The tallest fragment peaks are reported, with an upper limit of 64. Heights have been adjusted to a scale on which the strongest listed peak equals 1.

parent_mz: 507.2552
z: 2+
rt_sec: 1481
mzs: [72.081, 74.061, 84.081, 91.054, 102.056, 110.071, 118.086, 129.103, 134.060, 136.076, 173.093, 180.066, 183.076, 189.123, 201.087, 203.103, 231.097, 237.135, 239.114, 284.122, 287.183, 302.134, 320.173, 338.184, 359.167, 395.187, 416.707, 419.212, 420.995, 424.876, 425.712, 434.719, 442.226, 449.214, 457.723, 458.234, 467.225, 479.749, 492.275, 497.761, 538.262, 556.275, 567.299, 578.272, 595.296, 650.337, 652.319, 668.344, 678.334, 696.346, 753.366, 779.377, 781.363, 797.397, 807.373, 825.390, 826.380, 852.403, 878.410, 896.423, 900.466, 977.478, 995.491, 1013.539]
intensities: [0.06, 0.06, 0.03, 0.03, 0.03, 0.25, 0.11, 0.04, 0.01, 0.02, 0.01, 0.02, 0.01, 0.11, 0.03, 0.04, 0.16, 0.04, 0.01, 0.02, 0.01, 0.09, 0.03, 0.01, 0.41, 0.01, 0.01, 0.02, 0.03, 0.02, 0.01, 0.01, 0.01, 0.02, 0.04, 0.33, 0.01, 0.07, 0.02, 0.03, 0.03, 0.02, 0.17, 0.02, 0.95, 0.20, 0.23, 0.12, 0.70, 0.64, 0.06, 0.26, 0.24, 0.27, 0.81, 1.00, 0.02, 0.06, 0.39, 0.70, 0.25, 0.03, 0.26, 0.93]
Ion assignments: imm V (72.081) | imm T (74.061) | imm E (102.056) | imm H (110.071) | y1 (118.086) | int EA-CO (173.093) | int EA-H2O (183.076) | y2 (189.123) | int EA (201.087) | int TE-CO (203.103) | int TE (231.097) | int VH (237.135) | int HT (239.114) | int SDV-H2O (284.122) | int SDV (302.134) | int VHT-H2O (320.173) | int VHT (338.184) | b3 (359.167) | y4 (419.212) | b4 (458.234) | int VHTE (467.225) | y5-H2O (538.262) | y5 (556.275) | a5 (567.299) | b5-NH3 (578.272) | b5 (595.296) | a6 (668.344) | b6-H2O (678.334) | b6 (696.346) | b7-H2O (807.373) | b7 (825.390) | b8-H2O (878.410) | b8 (896.423)
Best candidate: RSDVHTEAV - very strong, 99%
Mods: none
Share of listed intensity explained: 70%
Bonds covered: 6 of 8
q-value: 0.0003
Stretches of unproven order: R1-D3

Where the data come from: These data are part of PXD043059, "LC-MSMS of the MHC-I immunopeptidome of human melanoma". Sampled organism(s): Homo sapiens. Recorded for this sample: extract: MHC class I immunoprecipitated peptides. Digestion protocol: none (no protease). What were the spectra measured on? orbitrap.